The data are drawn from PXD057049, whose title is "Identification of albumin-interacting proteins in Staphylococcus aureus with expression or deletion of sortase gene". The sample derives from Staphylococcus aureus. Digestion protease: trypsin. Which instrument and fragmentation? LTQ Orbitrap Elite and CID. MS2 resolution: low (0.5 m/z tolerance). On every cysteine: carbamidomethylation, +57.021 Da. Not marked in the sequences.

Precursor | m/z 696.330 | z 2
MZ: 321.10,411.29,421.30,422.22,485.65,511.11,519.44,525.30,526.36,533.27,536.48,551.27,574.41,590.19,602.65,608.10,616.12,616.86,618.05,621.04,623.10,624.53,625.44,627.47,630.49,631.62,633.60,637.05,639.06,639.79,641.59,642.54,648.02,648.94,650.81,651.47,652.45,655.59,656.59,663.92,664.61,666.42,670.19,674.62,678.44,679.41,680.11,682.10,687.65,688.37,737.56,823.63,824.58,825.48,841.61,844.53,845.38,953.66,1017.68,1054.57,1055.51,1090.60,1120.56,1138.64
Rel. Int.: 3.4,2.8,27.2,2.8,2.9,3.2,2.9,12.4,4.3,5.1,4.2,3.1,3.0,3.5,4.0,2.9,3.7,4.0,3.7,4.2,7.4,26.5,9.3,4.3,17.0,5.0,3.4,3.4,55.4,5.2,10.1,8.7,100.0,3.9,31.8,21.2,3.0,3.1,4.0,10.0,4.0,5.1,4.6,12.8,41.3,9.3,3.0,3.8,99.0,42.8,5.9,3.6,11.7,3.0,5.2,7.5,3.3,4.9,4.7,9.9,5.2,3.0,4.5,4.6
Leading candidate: CCTESLVNRRP (confidence 0.99)
Modifications: only the fixed ones; Monoisotopic mass: 1390.6446 Da; Cleavages seen: 5 of 10; Measured neutral mass: 1390.645 Da
Ion assignments:
b2: 321.10
y3-17: 411.29
y7^2+: 421.30
y4-17: 525.30
y4-17 iso1: 526.36
b4-18: 533.27
b4: 551.27
b10^2+: 639.06
y5: 641.59
precursor-18^2+: 687.65
y7-18: 823.63
y7-17: 824.58
y7-17 iso1: 825.48
y7: 841.61
y9-17: 1054.57
y9-17 iso1: 1055.51
b9: 1120.56